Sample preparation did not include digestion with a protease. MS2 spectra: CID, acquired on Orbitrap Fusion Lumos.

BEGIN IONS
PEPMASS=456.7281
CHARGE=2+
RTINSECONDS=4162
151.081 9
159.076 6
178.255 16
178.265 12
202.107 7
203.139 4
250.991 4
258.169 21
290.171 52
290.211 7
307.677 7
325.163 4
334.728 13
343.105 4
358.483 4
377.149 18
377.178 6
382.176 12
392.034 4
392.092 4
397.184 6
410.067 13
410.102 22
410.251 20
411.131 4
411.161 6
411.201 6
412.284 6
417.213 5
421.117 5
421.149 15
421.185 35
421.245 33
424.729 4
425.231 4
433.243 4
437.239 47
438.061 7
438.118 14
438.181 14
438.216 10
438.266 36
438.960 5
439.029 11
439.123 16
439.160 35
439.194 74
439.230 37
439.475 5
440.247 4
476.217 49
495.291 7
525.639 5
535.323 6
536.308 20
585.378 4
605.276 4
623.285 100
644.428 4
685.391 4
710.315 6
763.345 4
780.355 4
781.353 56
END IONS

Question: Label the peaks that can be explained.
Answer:
| m/z | ion |
|---|---|
| 203.139 | y2 +AL |
| 290.171 | y3 +S |
| 437.239 | y4 +F |
| 536.308 | y5 +V |
| 159.076 | b2 +SA |
| 377.149 | b4 +AM(ox) |
| 476.217 | b5 +V |
| 623.285 | b6 +F |
| 710.315 | b7 +S |
| 781.353 | b8 +A |
| 605.276 | b6-H2O |
| 763.345 | b8-H2O |
| 424.729 | prec-CH4SO^2+ |
| 425.231 | prec-CH4SO^2+ M+1 |

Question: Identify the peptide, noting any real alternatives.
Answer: SAAM(ox)VFSAL
Confidence: firm, 99%
Alternative assignments: -